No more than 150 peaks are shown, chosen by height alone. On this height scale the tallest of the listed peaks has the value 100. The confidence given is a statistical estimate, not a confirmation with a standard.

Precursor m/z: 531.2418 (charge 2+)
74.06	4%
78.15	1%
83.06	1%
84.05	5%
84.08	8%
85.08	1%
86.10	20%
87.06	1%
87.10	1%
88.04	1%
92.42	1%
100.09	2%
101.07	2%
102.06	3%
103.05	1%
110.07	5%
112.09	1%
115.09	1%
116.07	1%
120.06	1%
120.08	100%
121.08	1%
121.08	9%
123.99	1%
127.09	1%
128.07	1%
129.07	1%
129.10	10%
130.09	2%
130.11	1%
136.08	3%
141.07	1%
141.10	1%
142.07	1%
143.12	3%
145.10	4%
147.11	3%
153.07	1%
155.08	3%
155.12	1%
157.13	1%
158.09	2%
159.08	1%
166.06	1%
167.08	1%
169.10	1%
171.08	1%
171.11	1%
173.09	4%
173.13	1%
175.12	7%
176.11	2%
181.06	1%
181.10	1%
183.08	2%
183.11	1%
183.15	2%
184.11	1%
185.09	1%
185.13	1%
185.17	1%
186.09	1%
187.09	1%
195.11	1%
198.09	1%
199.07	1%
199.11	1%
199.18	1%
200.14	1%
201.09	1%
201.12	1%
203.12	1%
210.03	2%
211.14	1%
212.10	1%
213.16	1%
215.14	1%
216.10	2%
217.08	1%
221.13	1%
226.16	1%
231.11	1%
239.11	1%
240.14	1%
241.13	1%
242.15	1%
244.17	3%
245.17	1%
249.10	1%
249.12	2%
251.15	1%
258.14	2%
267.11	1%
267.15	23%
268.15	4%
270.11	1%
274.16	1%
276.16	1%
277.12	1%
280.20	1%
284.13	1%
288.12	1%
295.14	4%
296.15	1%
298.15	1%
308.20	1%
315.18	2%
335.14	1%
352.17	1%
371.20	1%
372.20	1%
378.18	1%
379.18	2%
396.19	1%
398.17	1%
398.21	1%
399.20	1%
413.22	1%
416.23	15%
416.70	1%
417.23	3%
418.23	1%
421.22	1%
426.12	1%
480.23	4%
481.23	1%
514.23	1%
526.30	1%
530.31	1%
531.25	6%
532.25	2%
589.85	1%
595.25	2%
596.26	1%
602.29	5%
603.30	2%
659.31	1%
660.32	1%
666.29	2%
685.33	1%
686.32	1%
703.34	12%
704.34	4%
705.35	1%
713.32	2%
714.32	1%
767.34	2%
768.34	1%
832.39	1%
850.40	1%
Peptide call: FFTADTGM(+15.99)R [confident, 99%]
Chemical formula: C46H68N12O15S
Calculated mass: 1060.4648 Da
Matched intensity: 63%
Bonds covered: 6 of 8
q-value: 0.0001
From protein: Cochlin (COCH, P84552)
Position in protein: 255-263
Measured neutral mass: 1060.469 Da
Assignments:
m/z 74.06: Imm-T
m/z 88.04: Imm-D
m/z 112.09: Imm-R-NH3
m/z 120.08: Imm-F
m/z 121.08: Imm-F+i
m/z 141.07: internal-TG-H2O
m/z 145.10: internal-TA-CO
m/z 155.08: internal-TA-H2O
m/z 158.09: y1-NH3
m/z 159.08: internal-TG
m/z 173.09: internal-TA
m/z 175.12: y1
m/z 199.07: internal-DT-H2O
m/z 217.08: internal-DT
m/z 221.13: internal-FT-CO
m/z 231.11: internal-FT-H2O
m/z 249.12: internal-FT
m/z 267.15: a2
m/z 268.15: a2+i
m/z 270.11: internal-TAD-H2O
m/z 288.12: internal-TAD
m/z 295.14: b2
m/z 296.15: b2+i
m/z 315.18: y3-CH4SO
m/z 378.18: b3-H2O
m/z 379.18: y3
m/z 396.19: b3
m/z 416.23: y4-CH4SO
m/z 417.23: y4-CH4SO+i
m/z 418.23: y4-CH4SO+2i
m/z 480.23: y4
m/z 481.23: y4+i
m/z 531.25: y5-CH4SO
m/z 532.25: y5-CH4SO+i
m/z 595.25: y5
m/z 596.26: y5+i
m/z 602.29: y6-CH4SO
m/z 603.30: y6-CH4SO+i
m/z 666.29: y6
m/z 703.34: y7-CH4SO
m/z 704.34: y7-CH4SO+i
m/z 705.35: y7-CH4SO+2i
m/z 767.34: y7
m/z 768.34: y7+i

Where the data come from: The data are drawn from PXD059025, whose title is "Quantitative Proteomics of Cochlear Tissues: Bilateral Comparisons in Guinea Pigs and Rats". Species in the dataset: Rattus norvegicus and Cavia porcellus. Conditions of this sample: run type: fraction series; material: cochlea (whole tissue); health: healthy; extract: SDS-PAGE in-gel trypsin digest; fraction: gel slice 4. Digestion protease: trypsin. Fragmentation: HCD; instrument: Q Exactive.